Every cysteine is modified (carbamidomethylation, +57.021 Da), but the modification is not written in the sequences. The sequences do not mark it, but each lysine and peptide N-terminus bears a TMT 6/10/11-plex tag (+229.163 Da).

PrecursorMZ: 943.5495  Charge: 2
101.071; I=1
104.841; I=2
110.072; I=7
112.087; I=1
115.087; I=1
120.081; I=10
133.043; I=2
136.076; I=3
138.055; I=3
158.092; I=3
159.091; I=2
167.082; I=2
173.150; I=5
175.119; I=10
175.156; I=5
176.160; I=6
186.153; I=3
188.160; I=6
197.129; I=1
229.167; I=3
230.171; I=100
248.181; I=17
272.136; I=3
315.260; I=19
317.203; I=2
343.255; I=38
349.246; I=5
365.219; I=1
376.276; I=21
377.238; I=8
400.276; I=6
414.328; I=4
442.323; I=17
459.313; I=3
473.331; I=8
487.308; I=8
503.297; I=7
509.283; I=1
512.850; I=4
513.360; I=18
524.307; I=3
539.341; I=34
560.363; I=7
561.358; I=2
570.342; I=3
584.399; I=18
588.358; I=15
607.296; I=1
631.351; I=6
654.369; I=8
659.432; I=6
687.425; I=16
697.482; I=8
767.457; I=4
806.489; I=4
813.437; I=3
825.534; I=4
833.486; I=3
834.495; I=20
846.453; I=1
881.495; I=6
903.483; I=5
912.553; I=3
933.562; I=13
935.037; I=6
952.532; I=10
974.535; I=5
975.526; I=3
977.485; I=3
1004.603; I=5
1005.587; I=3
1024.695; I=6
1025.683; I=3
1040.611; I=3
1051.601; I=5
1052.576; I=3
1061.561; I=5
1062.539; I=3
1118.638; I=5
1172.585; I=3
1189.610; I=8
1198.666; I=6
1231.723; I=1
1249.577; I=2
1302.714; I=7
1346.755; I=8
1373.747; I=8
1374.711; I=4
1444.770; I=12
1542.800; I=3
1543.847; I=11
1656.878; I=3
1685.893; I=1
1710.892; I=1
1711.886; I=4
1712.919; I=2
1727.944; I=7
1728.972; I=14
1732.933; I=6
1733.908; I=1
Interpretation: LVAAIQSAGLTETLNR
Est. probability: 99%
Modified residues: only the fixed ones
Theoretical neutral mass: 1885.0836 Da
Protein's organism: Homo sapiens
Measured neutral mass: 1885.084 Da
Termini: one end was not made by the enzyme
Identified fragments: 230.171 tag ion | 343.255 b1 | 315.260 a1 | 513.360 b3 | 584.399 b4 | 442.323 b2 | 1444.770 y14 | 1543.847 y15 | 175.119 y1 | 697.482 b5 | 1189.610 y11 | 1373.747 y13 | 1302.714 y12 | 503.297 y4 | 935.037 prec-NH3²⁺ | 1061.561 y10 | 974.535 y9 | 903.483 y8 | 414.328 a2 | 825.534 b6 | 912.553 b7 | 272.136 y2-NH3 | 1040.611 b9 | 158.092 y1-NH3 | 1172.585 y11-NH3 | 846.453 y7 | 101.071 imm Q | 112.087 imm R-NH3
Further peaks fit a co-eluting peptide: LGSTVFVANLDYK, 2+, precursor 943.05. Ions: 376.276 y1 | 400.276 b2 | 487.308 b3 | 539.341 y2 | 588.358 b4 | 654.369 y3 | 687.425 b5 | 767.457 y4 | 834.495 b6 | 881.495 y5 | 933.562 b7 | 952.532 y6 | 1004.603 b8 | 1051.601 y7 | 1118.638 b9 | 1198.666 y8 | 1231.723 b10 | 1346.755 b11

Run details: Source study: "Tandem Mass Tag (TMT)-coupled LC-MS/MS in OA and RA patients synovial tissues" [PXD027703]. The biological material was derived from Homo sapiens. Conditions of this sample: run type: fraction series; material: synovial tissue; mixed groups: rheumatoid arthritis pools and osteoarthritis pools; extract: high pH reversed-phase peptide fraction. Digestion enzyme: trypsin. Instrument and fragmentation method: Q Exactive, HCD.